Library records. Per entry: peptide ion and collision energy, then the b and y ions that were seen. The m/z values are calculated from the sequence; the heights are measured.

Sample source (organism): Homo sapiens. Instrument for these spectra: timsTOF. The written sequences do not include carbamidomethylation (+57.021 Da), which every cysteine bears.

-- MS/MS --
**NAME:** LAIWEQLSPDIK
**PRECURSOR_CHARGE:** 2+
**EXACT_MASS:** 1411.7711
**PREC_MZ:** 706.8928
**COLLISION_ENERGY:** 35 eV
Ion m/z  Abund  Ion
260.197  29  y2
298.213  27  b3
375.224  28  y3
472.277  60  y4
484.292  10  b4
559.309  100  y5
613.334  22  b5
672.393  44  y6
741.393  22  b6
800.451  89  y7
854.477  42  b7
929.494  38  y8
941.509  15  b8
1115.573  32  y9
1153.589  9  b10
1228.657  11  y10
1299.694  10  y11

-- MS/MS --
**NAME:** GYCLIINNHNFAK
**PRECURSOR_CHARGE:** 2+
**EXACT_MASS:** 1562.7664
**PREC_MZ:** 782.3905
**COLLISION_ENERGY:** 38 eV
Ion m/z  Abund  Ion
221.092  51  b2
365.218  42  y3
381.123  65  b3
479.261  20  y4
494.207  100  b4
607.291  52  b5
616.320  61  y5
720.375  69  b6
730.363  53  y6
844.406  81  y7
957.490  69  y8
1070.574  90  y9
1085.520  38  b9
1183.658  63  y10
1199.563  38  b10
1343.689  35  y11
1346.631  27  b11
1417.668  15  b12

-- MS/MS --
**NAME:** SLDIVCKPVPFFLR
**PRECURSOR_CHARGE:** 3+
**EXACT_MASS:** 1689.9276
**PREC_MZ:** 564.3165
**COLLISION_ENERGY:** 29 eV
Ion m/z  Abund  Ion
316.150  46  b3
340.200  46  y5^2
429.234  71  b4
435.271  48  y3
457.244  64  b8^2
502.308  98  y8^2
528.303  51  b5
582.323  55  y9^2
582.340  44  y4
631.858  71  y10^2
679.393  81  y5
688.333  22  b6
688.400  31  y11^2
745.913  100  y12^2
816.428  41  b7
875.514  79  y7
913.481  21  b8
1003.609  37  y8
1012.550  25  b9
1163.639  53  y9
1262.708  28  y10

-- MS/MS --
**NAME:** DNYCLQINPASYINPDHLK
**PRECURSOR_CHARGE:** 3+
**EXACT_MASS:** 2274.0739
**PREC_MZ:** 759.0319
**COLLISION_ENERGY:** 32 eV
Ion m/z  Abund  Ion
230.077  58  b2
260.197  30  y2
393.140  79  b3
397.256  36  y3
500.267  84  y8^2
543.783  76  y9^2
553.171  47  b4
609.336  43  y5
627.828  83  y11^2
666.255  28  b5
684.849  35  y12^2
723.378  85  y6
741.391  100  y13^2
794.314  26  b6
805.420  81  y14^2
836.462  59  y7
861.962  64  y15^2
907.398  46  b7
941.978  63  y16^2
999.526  34  y8
1008.449  21  b17^2
1021.441  35  b8
1023.509  61  y17^2
1086.558  30  y9
1118.494  45  b9
1254.648  54  y11
1368.691  52  y12

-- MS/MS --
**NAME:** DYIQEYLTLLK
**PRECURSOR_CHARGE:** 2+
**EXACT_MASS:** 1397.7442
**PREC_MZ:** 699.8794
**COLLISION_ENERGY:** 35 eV
Ion m/z  Abund  Ion
260.197  54  y2
279.098  81  b2
373.281  100  y3
392.182  89  b3
474.329  76  y4
520.240  40  b4
587.413  52  y5
649.283  55  b5
750.476  43  y6
812.346  18  b6
879.519  21  y7
925.430  29  b7
1007.577  39  y8
1026.478  39  b8
1120.661  44  y9

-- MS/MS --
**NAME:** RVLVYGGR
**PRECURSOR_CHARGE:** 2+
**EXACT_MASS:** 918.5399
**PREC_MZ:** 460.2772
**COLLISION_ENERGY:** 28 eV
Ion m/z  Abund  Ion
256.177  51  b2
369.261  33  b3
452.225  50  y4
468.329  61  b4
551.294  43  y5
631.393  31  b5
664.378  85  y6
688.414  30  b6
745.436  46  b7
763.446  100  y7

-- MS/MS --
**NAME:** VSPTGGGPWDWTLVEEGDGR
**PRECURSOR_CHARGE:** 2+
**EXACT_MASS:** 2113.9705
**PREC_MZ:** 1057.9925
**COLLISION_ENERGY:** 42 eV
Ion m/z  Abund  Ion
533.231  61  y5
556.273  39  b7
662.274  100  y6
839.405  54  b9
874.427  27  y8
1161.553  42  y10

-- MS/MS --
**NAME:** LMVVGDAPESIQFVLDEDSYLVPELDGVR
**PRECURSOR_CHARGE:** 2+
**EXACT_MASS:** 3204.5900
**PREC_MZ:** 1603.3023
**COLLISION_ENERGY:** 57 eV
Ion m/z  Abund  Ion
686.354  63  b7
785.415  45  y7
884.484  70  y8
997.568  100  y9
1606.760  61  y14

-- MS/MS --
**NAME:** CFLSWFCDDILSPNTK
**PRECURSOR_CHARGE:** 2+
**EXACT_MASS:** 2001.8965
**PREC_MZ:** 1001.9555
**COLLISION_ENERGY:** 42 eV
Ion m/z  Abund  Ion
308.106  56  b2
421.190  100  b3
459.256  57  y4
508.222  60  b4
546.288  63  y5
659.372  56  y6
694.302  42  b5
772.456  37  y7
841.370  36  b6
887.483  21  y8
1001.401  27  b7
1002.510  50  y9
1116.428  31  b8
1162.541  44  y10
1231.455  10  b9
1309.609  34  y11
1344.539  17  b10
1457.623  9  b11
1495.689  21  y12
1544.655  13  b12
1582.721  20  y13
1695.805  14  y14

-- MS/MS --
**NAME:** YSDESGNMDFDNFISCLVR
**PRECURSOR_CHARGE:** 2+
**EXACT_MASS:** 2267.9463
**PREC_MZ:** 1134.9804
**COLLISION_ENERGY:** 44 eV
Ion m/z  Abund  Ion
251.103  9  b2
274.187  16  y2
366.130  8  b3
387.271  19  y3
495.172  17  b4
547.302  51  y4
582.204  48  b5
634.334  100  y5
639.226  22  b6
747.418  17  y6
753.269  12  b7
884.309  42  b8
894.487  9  y7
999.336  21  b9
1008.530  28  y8
1123.556  11  y9
1146.404  9  b10
1261.431  7  b11
1270.625  10  y10
1375.474  9  b12
1385.652  18  y11
1516.692  8  y12
1522.543  6  b13
1630.735  13  y13
1635.627  7  b14
1687.757  8  y14